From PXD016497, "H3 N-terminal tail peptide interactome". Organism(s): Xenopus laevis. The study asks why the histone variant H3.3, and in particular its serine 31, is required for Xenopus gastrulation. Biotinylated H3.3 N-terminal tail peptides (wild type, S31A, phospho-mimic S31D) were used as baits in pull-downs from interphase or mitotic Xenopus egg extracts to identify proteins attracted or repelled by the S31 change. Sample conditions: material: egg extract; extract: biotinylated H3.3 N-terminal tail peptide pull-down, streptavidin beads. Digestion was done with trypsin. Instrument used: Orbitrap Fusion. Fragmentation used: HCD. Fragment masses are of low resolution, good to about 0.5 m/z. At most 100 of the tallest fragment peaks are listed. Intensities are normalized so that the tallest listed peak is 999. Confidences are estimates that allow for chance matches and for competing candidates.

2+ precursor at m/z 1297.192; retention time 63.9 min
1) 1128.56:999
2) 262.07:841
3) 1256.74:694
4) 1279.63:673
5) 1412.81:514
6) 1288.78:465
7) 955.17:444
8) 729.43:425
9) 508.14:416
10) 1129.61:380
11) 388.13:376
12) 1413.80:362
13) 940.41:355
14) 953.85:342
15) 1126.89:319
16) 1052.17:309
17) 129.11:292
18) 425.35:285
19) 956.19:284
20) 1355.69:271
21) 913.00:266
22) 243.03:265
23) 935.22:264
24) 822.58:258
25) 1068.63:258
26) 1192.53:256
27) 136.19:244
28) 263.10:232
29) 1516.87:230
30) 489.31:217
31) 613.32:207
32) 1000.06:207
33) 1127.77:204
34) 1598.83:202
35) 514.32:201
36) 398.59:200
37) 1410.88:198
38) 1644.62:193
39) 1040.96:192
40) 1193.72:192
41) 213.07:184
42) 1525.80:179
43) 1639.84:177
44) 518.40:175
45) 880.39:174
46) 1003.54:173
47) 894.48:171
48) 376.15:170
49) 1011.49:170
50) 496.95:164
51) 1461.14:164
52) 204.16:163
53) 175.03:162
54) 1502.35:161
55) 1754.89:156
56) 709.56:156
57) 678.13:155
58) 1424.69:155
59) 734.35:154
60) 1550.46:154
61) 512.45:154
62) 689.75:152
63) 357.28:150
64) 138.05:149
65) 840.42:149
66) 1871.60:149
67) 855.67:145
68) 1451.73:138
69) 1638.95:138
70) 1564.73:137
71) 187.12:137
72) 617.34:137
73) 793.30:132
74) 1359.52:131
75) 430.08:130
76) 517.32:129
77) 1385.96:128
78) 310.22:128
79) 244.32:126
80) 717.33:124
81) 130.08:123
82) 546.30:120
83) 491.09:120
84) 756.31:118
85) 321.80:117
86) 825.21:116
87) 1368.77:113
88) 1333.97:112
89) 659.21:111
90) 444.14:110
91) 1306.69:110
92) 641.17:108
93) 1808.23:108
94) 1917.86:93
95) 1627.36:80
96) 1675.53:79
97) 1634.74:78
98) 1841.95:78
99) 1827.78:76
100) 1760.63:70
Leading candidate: VLETAYYDILGVKPNSTPDELKK
Confidence in the match: 99%
Lower-ranked matches: none
Elemental formula: C118H189N27O38
Monoisotopic mass: 2592.3687 Da
Share of listed intensity explained: 35%
Bond coverage: 13 of 22
Protein's organism: Xenopus laevis
Precursor neutral mass: 2592.369 Da
Residues whose order the peaks leave open: V1-L2, T4-A5, P14-T17, P18-D19, L21-K23
Assigned peaks: y1-H2O 129.11, Y immonium 136.19, b2 213.07, y3 388.13, b4-H2O 425.35, b5 514.32, y4 517.32, b6-H2O 659.21, y6 729.43, b7-H2O 822.58, b7 840.42, b8 955.17, b8 iso1 956.19, b9 1068.63, y20(2+) 1126.89, y10 1128.56, y10 iso1 1129.61, y11 1256.74, y12 1355.69, y13 1412.81, y13 iso1 1413.80, y14 1525.80, y15 1638.95